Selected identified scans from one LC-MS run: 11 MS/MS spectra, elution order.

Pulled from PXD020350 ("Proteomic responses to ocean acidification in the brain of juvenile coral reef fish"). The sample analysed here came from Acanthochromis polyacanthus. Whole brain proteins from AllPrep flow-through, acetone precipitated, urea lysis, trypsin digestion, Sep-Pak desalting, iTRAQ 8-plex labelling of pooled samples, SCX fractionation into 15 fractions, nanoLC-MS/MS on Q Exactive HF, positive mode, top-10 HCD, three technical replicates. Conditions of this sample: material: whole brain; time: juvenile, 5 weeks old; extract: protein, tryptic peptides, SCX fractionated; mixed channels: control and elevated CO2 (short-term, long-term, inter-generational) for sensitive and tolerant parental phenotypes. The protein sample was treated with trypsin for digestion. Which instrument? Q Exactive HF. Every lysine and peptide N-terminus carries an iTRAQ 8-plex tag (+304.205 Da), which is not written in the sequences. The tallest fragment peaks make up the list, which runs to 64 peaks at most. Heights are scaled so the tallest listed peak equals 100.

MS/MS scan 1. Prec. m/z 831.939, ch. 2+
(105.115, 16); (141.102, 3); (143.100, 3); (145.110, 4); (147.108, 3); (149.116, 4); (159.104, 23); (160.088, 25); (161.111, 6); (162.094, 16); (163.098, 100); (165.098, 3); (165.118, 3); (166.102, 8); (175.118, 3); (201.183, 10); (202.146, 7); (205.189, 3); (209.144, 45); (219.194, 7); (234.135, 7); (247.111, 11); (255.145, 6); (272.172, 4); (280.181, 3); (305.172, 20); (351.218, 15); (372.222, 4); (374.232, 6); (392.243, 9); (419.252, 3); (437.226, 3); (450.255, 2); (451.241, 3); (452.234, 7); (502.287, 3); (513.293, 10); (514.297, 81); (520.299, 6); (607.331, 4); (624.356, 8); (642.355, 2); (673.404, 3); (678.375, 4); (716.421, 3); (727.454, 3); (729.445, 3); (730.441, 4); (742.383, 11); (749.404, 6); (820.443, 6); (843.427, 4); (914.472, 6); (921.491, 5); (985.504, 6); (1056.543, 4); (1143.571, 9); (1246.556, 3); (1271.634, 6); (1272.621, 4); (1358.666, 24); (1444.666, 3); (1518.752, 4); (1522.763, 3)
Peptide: SQSAAATPSSGAAPR, 99%
Share of listed intensity explained: 16%; Species: Acanthochromis polyacanthus
Peak assignments:
- 175.118: y1
- 255.145: y2-NH3
- 272.172: y2
- 392.243: b1
- 502.287: b2-H2O
- 520.299: b2
- 607.331: b3
- 678.375: b4
- 742.383: y8
- 749.404: b5
- 820.443: b6
- 843.427: y9
- 914.472: y10
- 921.491: b7
- 985.504: y11
- 1056.543: y12
- 1143.571: y13
- 1271.634: y14

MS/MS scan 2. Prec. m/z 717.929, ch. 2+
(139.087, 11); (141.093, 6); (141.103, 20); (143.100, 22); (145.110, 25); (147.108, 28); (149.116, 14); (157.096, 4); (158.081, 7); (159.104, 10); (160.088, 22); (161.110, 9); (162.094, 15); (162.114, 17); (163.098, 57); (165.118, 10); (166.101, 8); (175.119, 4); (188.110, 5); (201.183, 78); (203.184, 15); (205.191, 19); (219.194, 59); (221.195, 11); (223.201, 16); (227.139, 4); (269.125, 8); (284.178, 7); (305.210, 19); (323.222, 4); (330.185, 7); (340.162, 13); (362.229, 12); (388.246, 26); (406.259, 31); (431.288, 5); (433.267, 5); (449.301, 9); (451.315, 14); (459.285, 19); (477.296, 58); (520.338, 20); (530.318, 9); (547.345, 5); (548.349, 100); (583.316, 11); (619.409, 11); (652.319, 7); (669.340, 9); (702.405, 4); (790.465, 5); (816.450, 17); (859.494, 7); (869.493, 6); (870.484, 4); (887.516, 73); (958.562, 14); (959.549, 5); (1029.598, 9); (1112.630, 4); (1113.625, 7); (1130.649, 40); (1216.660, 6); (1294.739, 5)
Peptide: TAAPGNAPK, 99%
Share of listed intensity explained: 30%; Species: Acanthochromis polyacanthus
Peak assignments:
- 269.125: int PGN
- 305.210: tag ion
- 340.162: int APGN
- 406.259: b1
- 449.301: a2
- 451.315: y1
- 459.285: b2-H2O
- 477.296: b2
- 520.338: a3
- 530.318: b3-H2O
- 619.409: y3
- 702.405: b5
- 790.465: y5
- 816.450: b6
- 870.484: y6-NH3
- 887.516: y6
- 958.562: y7
- 1029.598: y8

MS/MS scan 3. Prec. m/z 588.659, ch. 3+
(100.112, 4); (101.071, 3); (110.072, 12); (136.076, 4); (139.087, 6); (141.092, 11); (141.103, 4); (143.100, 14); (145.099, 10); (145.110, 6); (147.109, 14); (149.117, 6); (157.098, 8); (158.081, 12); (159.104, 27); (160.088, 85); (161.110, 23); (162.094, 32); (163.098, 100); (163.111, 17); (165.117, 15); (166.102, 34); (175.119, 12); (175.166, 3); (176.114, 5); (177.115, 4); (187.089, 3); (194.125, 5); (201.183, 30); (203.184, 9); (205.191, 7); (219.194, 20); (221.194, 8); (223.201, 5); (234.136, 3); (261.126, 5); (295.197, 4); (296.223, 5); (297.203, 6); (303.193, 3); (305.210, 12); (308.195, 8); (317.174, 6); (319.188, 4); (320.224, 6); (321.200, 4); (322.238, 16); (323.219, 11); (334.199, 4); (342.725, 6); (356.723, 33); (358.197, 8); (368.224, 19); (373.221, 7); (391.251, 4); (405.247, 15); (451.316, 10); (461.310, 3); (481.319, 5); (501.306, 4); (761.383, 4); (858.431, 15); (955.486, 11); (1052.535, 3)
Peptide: RGPPPPPTASEPTR, 90%
Share of listed intensity explained: 16%
Peak assignments:
- 175.119: y1
- 305.210: tag ion
- 308.195: b3^2
- 356.723: b4^2
- 373.221: y3
- 405.247: b5^2
- 461.310: b1
- 501.306: b2-NH3
- 761.383: y7
- 858.431: y8
- 955.486: y9
- 1052.535: y10

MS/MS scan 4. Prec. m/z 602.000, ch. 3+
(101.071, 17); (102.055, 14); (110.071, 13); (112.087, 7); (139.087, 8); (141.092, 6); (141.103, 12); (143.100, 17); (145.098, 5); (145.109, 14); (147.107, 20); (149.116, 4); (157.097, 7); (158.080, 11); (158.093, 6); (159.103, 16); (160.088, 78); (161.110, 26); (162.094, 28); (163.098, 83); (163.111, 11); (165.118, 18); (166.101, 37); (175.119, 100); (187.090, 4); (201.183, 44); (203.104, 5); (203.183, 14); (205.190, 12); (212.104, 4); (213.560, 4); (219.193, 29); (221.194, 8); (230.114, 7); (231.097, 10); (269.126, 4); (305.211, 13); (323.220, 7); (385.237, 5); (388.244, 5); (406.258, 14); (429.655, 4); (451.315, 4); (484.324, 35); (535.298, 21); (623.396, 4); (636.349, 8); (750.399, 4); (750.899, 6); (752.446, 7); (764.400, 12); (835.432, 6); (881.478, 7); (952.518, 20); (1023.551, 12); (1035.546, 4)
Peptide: TETQAAEERPVLR, 99%
Share of listed intensity explained: 34%; Species: Acanthochromis polyacanthus
Peak assignments:
- 101.071: imm. Q
- 102.055: imm. E
- 112.087: imm. R-NH3
- 158.093: y1-NH3
- 175.119: y1
- 305.211: tag ion
- 385.237: y6^2
- 406.258: b1
- 484.324: y4
- 535.298: b2
- 623.396: y5-NH3
- 636.349: b3
- 752.446: y6-NH3
- 764.400: b4
- 835.432: b5
- 881.478: y7-NH3
- 952.518: y8-NH3
- 1023.551: y9-NH3

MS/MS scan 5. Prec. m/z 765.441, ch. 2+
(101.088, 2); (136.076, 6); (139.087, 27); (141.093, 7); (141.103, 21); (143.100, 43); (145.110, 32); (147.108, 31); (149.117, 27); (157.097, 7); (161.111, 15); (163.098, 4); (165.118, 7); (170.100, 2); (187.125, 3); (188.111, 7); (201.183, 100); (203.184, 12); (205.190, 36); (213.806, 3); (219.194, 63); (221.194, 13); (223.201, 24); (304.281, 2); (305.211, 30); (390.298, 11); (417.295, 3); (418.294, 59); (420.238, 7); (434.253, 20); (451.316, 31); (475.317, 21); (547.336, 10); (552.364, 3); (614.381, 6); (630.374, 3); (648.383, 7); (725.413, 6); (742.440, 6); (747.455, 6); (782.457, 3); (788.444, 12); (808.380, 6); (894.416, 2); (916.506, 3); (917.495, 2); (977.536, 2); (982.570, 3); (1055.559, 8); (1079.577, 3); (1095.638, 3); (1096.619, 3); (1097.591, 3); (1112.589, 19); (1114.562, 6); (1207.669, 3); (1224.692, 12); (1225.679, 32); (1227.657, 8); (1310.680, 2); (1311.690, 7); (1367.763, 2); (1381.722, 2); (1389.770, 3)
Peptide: LGPTDQYK, 98%
Share of listed intensity explained: 26%
Peak assignments:
- 136.076: imm. Y
- 305.211: tag ion
- 390.298: a1
- 418.294: b1
- 420.238: y4-H2O^2
- 451.316: y1
- 475.317: b2
- 614.381: y2
- 725.413: y3-NH3
- 742.440: y3
- 788.444: b5
- 916.506: b6
- 1055.559: y6
- 1079.577: b7
- 1112.589: y7

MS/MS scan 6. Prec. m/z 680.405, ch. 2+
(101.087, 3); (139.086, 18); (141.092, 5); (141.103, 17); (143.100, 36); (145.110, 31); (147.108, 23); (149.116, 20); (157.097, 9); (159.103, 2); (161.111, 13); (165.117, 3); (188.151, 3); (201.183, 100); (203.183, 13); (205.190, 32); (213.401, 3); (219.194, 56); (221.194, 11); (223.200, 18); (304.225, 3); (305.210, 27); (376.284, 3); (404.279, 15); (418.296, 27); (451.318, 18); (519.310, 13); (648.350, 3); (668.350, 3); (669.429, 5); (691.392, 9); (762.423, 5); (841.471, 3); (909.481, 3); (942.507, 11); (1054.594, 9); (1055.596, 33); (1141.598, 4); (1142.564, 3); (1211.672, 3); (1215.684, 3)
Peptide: LTGDAFK, 90%
Share of listed intensity explained: 17%; Species: Acanthochromis polyacanthus
Peak assignments:
- 305.210: tag ion
- 418.296: b1
- 451.318: y1
- 669.429: y3
- 691.392: b4
- 762.423: b5
- 841.471: y5
- 909.481: b6
- 942.507: y6

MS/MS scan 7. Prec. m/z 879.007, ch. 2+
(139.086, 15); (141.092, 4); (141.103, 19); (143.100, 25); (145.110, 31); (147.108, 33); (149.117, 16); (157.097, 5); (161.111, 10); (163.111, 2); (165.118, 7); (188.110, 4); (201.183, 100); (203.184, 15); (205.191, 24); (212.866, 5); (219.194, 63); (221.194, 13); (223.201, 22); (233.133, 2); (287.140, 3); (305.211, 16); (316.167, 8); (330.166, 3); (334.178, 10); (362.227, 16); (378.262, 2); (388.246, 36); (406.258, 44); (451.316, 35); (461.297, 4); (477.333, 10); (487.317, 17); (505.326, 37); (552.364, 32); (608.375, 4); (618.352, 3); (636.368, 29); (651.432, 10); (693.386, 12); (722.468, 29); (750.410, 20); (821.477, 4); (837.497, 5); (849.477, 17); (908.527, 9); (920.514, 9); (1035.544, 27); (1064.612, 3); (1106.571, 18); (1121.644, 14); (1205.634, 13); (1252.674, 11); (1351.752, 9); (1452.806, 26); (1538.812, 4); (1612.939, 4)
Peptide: TVMGGVADAVTK, 99%
Share of listed intensity explained: 46%
Peak assignments:
- 157.097: int GV
- 305.211: tag ion
- 378.262: a1
- 406.258: b1
- 451.316: y1
- 477.333: a2
- 487.317: b2-H2O
- 505.326: b2
- 552.364: y2
- 608.375: a3
- 618.352: b3-H2O
- 636.368: b3
- 651.432: y3
- 693.386: b4
- 722.468: y4
- 750.410: b5
- 821.477: a6
- 837.497: y5
- 849.477: b6
- 908.527: y6
- 920.514: b7
- 1035.544: b8
- 1064.612: y8
- 1106.571: b9
- 1121.644: y9
- 1205.634: b10
- 1252.674: y10
- 1351.752: y11

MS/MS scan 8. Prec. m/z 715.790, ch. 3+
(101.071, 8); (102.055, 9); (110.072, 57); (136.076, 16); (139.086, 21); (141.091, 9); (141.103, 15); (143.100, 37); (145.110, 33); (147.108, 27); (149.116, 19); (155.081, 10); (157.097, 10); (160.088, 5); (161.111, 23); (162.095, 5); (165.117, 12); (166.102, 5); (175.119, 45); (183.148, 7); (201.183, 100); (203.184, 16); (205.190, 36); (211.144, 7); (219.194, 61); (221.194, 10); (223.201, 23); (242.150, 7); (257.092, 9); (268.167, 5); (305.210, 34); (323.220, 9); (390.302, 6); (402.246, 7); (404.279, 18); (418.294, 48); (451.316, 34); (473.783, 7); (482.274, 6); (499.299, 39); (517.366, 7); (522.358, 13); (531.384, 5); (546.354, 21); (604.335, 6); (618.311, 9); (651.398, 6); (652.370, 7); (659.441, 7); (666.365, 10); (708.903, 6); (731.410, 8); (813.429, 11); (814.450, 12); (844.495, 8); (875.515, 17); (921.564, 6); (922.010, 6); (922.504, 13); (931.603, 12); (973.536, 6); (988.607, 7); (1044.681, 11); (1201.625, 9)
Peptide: LQITDLLIKPVQR, 99%
Share of listed intensity explained: 22%; Species: Acanthochromis polyacanthus
Peak assignments:
- 101.071: imm. Q
- 175.119: y1
- 390.302: a1
- 402.246: y3
- 418.294: b1
- 482.274: y4-NH3
- 499.299: y4
- 546.354: b2
- 659.441: b3
- 875.515: b5
- 931.603: y5
- 988.607: b6
- 1044.681: y6

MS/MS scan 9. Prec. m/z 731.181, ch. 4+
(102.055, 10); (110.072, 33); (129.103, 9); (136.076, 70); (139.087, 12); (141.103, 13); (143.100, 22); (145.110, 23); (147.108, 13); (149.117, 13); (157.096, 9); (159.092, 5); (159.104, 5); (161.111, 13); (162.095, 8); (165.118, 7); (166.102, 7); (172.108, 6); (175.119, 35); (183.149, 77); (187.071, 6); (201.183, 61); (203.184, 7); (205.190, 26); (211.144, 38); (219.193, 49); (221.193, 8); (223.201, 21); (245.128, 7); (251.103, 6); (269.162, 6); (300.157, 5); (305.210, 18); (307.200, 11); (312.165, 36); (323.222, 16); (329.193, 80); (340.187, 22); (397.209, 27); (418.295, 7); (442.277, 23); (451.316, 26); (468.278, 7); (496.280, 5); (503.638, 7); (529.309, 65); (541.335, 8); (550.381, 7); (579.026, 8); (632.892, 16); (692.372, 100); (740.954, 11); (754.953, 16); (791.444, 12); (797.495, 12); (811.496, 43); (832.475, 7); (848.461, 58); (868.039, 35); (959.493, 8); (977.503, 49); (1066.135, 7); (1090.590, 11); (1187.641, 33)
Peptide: RELEKPFLLPIEGVYSIPGR, 99%
Share of listed intensity explained: 68%; Species: Acanthochromis polyacanthus
Peak assignments:
- 102.055: imm. E
- 129.103: int GV-CO
- 136.076: imm. Y
- 157.096: int GV
- 175.119: y1
- 183.149: int LP-CO
- 187.071: int EG
- 211.144: int LP
- 245.128: int PF
- 251.103: int YS
- 300.157: int IEG
- 305.210: tag ion
- 312.165: y3-NH3
- 329.193: y3
- 340.187: int PIE
- 397.209: int PIEG
- 442.277: y4
- 496.280: int PIEGV
- 503.638: b7^3
- 529.309: y5
- 541.335: b8^3
- 579.026: b9^3
- 632.892: b5^2
- 692.372: y6
- 754.953: b7^2
- 791.444: y7
- 811.496: b8^2
- 832.475: b4
- 848.461: y8
- 868.039: b9^2
- 959.493: y9-H2O
- 977.503: y9
- 1066.135: b13^2
- 1090.590: y10
- 1187.641: y11

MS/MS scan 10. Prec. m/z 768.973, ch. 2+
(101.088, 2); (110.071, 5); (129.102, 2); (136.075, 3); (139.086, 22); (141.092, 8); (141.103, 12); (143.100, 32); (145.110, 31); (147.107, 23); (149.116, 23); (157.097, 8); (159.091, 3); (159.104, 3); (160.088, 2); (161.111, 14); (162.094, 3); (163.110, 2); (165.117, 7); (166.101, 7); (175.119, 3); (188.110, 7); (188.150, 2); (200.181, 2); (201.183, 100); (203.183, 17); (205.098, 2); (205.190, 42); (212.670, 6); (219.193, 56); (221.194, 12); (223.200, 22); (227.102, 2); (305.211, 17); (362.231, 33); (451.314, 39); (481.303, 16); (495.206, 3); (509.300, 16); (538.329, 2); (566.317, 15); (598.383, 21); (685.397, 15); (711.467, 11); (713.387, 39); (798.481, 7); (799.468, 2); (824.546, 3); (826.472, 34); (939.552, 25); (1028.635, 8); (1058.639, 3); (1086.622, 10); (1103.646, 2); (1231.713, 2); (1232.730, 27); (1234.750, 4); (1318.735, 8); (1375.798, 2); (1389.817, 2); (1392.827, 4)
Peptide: GFGFILFK, 99%
Share of listed intensity explained: 36%; Species: Acanthochromis polyacanthus
Peak assignments:
- 305.211: tag ion
- 362.231: b1
- 451.314: y1
- 481.303: a2
- 509.300: b2
- 538.329: a3
- 566.317: b3
- 598.383: y2
- 685.397: a4
- 711.467: y3
- 713.387: b4
- 798.481: a5
- 824.546: y4
- 826.472: b5
- 939.552: b6
- 1028.635: y6
- 1086.622: b7

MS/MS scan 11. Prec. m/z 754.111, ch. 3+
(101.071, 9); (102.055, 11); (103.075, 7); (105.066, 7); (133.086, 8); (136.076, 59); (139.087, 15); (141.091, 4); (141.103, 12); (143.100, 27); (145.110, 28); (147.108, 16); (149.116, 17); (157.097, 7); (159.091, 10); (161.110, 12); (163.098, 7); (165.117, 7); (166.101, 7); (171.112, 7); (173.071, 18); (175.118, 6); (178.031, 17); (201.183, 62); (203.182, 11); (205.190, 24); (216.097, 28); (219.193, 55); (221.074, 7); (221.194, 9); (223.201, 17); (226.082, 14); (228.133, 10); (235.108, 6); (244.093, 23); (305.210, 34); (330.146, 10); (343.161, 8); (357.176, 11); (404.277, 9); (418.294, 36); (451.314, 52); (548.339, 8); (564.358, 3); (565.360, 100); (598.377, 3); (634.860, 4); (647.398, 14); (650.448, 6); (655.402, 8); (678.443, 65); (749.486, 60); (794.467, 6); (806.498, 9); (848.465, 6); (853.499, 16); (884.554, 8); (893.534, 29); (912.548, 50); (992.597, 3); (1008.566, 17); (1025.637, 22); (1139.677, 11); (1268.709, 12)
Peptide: LFIAYLNEVSQINK, 99%
Share of listed intensity explained: 57%; Species: Acanthochromis polyacanthus
Peak assignments:
- 101.071: imm. Q
- 102.055: imm. E
- 136.076: imm. Y
- 216.097: int SQ
- 226.082: int NE-H2O
- 228.133: int LN
- 235.108: int AY
- 244.093: int NE
- 305.210: tag ion
- 343.161: int NEV
- 357.176: int LNE
- 418.294: b1
- 451.314: y1
- 548.339: y2-NH3
- 565.360: b2
- 650.448: a3
- 678.443: b3
- 749.486: b4
- 806.498: y4
- 848.465: y12^2
- 884.554: a5
- 893.534: y5
- 912.548: b5
- 992.597: y6
- 1025.637: b6
- 1139.677: b7
- 1268.709: b8